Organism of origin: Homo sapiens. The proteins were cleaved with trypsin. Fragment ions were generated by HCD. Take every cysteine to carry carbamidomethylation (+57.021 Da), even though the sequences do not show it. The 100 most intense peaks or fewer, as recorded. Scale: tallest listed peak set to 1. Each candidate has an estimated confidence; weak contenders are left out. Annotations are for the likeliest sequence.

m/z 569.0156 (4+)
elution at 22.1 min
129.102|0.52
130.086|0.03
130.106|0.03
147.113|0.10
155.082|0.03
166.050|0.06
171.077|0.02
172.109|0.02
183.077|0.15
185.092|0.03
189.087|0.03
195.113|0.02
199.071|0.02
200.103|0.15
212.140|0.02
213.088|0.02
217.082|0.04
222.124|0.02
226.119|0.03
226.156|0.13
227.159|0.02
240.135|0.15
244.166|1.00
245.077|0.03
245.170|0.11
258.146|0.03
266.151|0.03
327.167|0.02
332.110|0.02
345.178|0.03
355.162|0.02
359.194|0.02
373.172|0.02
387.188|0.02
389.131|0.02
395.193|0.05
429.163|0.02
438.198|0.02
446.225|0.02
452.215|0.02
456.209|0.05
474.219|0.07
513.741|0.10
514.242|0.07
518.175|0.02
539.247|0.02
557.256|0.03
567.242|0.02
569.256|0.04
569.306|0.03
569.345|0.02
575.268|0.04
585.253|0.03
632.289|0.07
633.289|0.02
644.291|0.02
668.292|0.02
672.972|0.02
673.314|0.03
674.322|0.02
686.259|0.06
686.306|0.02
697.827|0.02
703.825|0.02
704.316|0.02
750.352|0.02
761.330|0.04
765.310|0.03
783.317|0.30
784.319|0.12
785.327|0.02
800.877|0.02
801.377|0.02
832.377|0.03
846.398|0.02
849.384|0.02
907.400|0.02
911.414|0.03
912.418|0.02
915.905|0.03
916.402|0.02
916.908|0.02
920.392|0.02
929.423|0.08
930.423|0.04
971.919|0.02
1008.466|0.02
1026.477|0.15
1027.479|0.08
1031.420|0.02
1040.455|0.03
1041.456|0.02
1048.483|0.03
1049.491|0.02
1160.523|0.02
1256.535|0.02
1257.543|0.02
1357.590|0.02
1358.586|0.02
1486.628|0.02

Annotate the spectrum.
147.11 = y1, 244.17 = y2, 359.19 = y3, 575.27 = y5, 632.29 = y6, 761.33 = y7, 832.38 = y8, 929.42 = y9, 1026.48 = y10, 513.74 = y10²⁺, 750.35 = y14²⁺, 800.88 = y15²⁺, 200.10 = b2, 673.31 = b6, 129.10 = y1-H2O, 130.09 = y1-NH3, 226.16 = y2-H2O, 557.26 = y5-H2O, 911.41 = y9-H2O, 456.21 = y9-H2O²⁺, 1008.47 = y10-H2O, 697.83 = y13-H2O²⁺, 183.08 = b2-NH3, 172.11 = a2, 171.08 = internal TS-H2O, 185.09 = internal DP-CO, 189.09 = internal TS, 195.11 = internal PP, 199.07 = internal TD-H2O, 213.09 = internal DP, 217.08 = internal TD, 240.14 = internal KE-H2O, 245.08 = internal ED, 258.15 = internal KE, 266.15 = internal PPA, 327.17 = internal TDK-H2O, 332.11 = internal SED, 345.18 = internal TDK, 355.16 = internal PAEG, 373.17 = internal DKE, 387.19 = internal EEK, 389.13 = internal GSED, 395.19 = internal PPAE, 429.16 = internal SEDP, 446.23 = internal KETS, 452.22 = internal PPAEG, 474.22 = internal TDKE, 539.25 = internal PPAEGS, 130.11 = y1-H2O M+1, 227.16 = y2-H2O M+1, 245.17 = y2 M+1, 514.24 = y10²⁺ M+1, 633.29 = y6 M+1, 674.32 = b6 M+1, 801.38 = y15²⁺ M+1, 912.42 = y9-H2O M+1, 930.42 = y9 M+1, 1027.48 = y10 M+1

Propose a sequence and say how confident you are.
* AQTDKETSEEKPPAEGSEDPK 0.99